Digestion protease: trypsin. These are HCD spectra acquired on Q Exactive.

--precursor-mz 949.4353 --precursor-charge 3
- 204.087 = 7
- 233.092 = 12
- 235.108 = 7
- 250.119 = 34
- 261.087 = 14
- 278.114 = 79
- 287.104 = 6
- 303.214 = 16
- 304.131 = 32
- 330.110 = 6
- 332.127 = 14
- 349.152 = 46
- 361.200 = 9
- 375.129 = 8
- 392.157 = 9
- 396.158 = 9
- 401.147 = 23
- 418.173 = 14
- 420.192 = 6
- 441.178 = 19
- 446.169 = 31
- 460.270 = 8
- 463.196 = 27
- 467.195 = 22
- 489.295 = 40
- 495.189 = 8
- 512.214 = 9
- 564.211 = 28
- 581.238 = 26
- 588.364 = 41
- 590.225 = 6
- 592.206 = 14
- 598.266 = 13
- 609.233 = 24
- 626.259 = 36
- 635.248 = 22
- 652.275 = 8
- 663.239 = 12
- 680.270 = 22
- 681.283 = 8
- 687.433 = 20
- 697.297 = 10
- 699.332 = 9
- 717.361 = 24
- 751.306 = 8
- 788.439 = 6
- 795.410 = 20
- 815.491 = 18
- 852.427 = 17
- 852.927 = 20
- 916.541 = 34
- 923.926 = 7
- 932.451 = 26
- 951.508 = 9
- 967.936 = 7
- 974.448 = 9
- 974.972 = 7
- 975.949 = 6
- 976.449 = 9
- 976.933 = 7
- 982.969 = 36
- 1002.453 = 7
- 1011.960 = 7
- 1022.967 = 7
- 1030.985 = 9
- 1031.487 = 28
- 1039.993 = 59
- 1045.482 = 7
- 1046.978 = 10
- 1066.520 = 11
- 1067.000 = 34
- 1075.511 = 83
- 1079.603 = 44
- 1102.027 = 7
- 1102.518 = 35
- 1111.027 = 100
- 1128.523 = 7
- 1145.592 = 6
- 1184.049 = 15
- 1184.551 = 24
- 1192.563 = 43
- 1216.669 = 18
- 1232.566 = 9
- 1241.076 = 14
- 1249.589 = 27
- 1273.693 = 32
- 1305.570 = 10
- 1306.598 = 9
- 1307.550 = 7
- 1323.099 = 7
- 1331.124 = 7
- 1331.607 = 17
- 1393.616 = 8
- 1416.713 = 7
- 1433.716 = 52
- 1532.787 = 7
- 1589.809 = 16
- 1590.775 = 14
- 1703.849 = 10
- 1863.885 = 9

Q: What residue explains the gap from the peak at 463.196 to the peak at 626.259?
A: The distance between the peaks is 163.063, which fits the residue mass of tyrosine (Y), 163.063.

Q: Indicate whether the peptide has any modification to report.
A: Yes, list carbamidomethylation on C10 and carbamidomethylation on C14.

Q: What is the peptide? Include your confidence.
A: ANYNYAANTC(cam)NGVC(cam)GHYTQVVWRK
Confidence: firm

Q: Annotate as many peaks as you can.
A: [(235.108, "internal YA"), (250.119, "internal NY-CO"), (278.114, "internal NY"), (303.214, "y2"), (332.127, "b3-NH3"), (349.152, "b3"), (392.157, "internal NYN"), (420.192, "internal NYAA"), (441.178, "internal YNY"), (446.169, "b4-NH3"), (463.196, "b4"), (489.295, "y3"), (512.214, "internal YNYA"), (588.364, "y4"), (598.266, "a5"), (609.233, "b5-NH3"), (626.259, "b5"), (680.270, "b6-NH3"), (687.433, "y5"), (697.297, "b6"), (717.361, "y11^2+"), (751.306, "b7-NH3"), (795.410, "y13^2+"), (815.491, "y6"), (852.427, "y14^2+"), (852.927, "y14^2+ isotope"), (916.541, "y7"), (923.926, "y15-NH3^2+"), (932.451, "y15^2+"), (974.448, "y16-NH3^2+"), (982.969, "y16^2+"), (1030.985, "y17-H2O^2+"), (1031.487, "y17-NH3^2+"), (1039.993, "y17^2+"), (1067.000, "y18-NH3^2+"), (1075.511, "y18^2+"), (1079.603, "y8"), (1102.027, "y19-H2O^2+"), (1102.518, "y19-NH3^2+"), (1111.027, "y19^2+"), (1184.049, "y20-NH3^2+"), (1184.551, "y20-NH3^2+ isotope"), (1192.563, "y20^2+"), (1216.669, "y9"), (1241.076, "y21-NH3^2+"), (1249.589, "y21^2+"), (1273.693, "y10"), (1331.124, "y22^2+"), (1433.716, "y11"), (1532.787, "y12"), (1589.809, "y13"), (1703.849, "y14"), (1863.885, "y15")]

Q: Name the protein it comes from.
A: Pathogenesis-related protein 1 (At2g14610, P33154, Arabidopsis thaliana), residues 104 to 127 (not unique: other genes encoding it, 4).

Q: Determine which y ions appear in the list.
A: y2, y3, y4, y5, y6, y7, y8, y9, y10, y11, y12, y13, y14, y15, y16, y17, y18, y19, y20, y21 and y22.

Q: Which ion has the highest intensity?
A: m/z: 1111.027 | Ion: y19^2+ | Description: the last 19 residues (AANTCNGVCGHYTQVVWRK), charge 2+

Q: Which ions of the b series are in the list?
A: b3, b4, b5 and b6.